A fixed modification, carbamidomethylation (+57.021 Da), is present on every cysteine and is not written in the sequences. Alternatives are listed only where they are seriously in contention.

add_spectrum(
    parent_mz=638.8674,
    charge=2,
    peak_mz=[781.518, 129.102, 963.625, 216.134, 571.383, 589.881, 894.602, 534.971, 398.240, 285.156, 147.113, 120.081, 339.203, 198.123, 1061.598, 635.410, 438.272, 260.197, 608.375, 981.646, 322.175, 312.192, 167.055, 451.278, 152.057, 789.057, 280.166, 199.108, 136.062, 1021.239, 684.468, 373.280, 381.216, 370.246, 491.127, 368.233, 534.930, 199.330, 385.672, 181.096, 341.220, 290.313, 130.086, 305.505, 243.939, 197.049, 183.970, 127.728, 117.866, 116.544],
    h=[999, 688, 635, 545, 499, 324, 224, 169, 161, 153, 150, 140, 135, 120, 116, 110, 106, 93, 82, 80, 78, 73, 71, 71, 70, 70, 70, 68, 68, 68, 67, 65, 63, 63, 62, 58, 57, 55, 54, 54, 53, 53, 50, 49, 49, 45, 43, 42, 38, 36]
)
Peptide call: SKS(+79.97)LPLPTLLK
Confidence: near certain
Mass error: -0.1 ppm
Precursor neutral mass: 1275.720 Da
Residues the ladder does not order: S1-K2, P7-T8
Labelled peaks:
ion	m/z
y1-H2O	129.102
y1-NH3	130.086
y1	147.113
b2-H2O	198.123
b2-NH3	199.108
b2	216.134
y2	260.197
b3-H3PO4	285.156
internal LPT	312.192
y3	373.280
b4-H3PO4	398.240
y5	571.383
precursor-H3PO4++	589.881
b6-H3PO4	608.375
internal PLPTLL	635.410
y6	684.468
y7	781.518
y8	894.602
y9-H3PO4	963.625
y9	1061.598

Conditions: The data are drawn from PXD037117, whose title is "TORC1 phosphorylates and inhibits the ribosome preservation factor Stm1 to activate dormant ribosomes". The study covers Saccharomyces cerevisiae and Homo sapiens. Acquisition was done on Orbitrap Fusion Lumos.